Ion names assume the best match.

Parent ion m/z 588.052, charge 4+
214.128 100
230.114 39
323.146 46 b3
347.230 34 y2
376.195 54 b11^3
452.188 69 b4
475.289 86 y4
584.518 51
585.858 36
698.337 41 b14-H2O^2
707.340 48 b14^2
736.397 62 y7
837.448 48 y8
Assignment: GQHEPSKPPPAGETVTGGFGAK[Lactyl]K
Confidence: toss-up, 40%
Observed mass: 2348.179 Da

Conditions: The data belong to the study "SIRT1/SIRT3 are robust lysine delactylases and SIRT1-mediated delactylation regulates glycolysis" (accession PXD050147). Organism(s): Homo sapiens. Experimental condition: strain: HepG2; material: cells; health: hepatoblastoma; genotype: SIRT1 knockout; extract: lysine lactylation peptide enrichment (pan anti-Kla). Enzyme used for proteolysis: trypsin. Note that the data were acquired on Q Exactive HF with HCD fragmentation.